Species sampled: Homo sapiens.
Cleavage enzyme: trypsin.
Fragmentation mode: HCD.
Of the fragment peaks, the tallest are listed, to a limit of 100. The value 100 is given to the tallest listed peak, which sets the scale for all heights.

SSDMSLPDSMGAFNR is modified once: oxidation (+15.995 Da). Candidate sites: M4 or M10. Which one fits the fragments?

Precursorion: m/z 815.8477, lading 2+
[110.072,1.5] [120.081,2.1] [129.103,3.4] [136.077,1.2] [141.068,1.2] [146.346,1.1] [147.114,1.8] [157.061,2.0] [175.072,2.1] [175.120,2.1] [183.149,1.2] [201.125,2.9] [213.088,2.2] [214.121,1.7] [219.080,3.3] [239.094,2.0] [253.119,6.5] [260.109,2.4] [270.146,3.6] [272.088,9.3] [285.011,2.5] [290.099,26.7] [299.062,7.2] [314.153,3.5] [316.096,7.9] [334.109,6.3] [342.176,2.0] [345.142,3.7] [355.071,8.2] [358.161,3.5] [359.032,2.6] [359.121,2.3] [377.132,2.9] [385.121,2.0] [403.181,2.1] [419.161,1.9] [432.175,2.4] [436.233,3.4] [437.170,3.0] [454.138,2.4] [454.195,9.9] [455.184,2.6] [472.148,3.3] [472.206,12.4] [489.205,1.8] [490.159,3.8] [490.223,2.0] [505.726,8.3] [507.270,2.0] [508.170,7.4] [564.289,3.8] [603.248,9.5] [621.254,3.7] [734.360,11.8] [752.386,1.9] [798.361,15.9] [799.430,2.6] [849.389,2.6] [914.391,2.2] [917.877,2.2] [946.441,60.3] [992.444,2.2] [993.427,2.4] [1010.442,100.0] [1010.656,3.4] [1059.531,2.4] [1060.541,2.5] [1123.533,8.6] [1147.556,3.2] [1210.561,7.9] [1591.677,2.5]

The site is M10: SSDMSLPDSM(+15.99)GAFNR. y7 at 798.361, y9 at 1010.442 and y10 at 1123.533 can be matched with the modification on M10, but not with it on M4.

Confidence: 0.99
Fragment assignments:
120.081: imm F
157.061: b2-H2O
175.072: b2
175.120: y1
201.125: internal-SL
213.088: internal-PD
219.080: internal-MS
272.088: b3-H2O
290.099: b3
316.096: internal-SDM-H2O
334.109: internal-SDM
436.233: y3
490.159: b5-H2O
505.726: y9^2
507.270: y4
508.170: b5
564.289: y5
603.248: b6-H2O
621.254: b6
734.360: y7-CH4SO
798.361: y7
849.389: y8-CH4SO
946.441: y9-CH4SO
1010.442: y9
1059.531: y10-CH4SO
1060.541: y10-CH4SO M+1
1123.533: y10
1210.561: y11